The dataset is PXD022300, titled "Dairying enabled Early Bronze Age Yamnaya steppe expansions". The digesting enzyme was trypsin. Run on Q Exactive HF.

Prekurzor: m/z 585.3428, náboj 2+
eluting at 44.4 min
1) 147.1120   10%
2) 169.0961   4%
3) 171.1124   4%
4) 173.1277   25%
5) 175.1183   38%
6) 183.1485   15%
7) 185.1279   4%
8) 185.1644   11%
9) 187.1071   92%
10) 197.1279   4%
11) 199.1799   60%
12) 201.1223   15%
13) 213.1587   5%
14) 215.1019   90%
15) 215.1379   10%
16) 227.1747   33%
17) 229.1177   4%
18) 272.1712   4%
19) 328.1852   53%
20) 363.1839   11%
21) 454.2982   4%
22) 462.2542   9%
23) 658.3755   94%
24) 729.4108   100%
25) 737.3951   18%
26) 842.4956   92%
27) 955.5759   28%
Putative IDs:
1) DVLIAPVVSEK, 0.99
Elemental formula: C53H92N12O17
Matched intensity: 83%
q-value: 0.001
Precursor neutral mass: 1168.671 Da
Marked peaks: {"147.1120": "y1", "169.0961": "internal-AP", "185.1279": "internal-IA", "185.1644": "internal-VL-CO", "187.1071": "a2", "197.1279": "internal-PV", "199.1799": "internal-LI-CO", "213.1587": "internal-VL", "215.1019": "b2", "227.1747": "internal-LI", "328.1852": "b3", "363.1839": "y3", "462.2542": "y4", "658.3755": "y6", "729.4108": "y7", "842.4956": "y8", "955.5759": "y9"}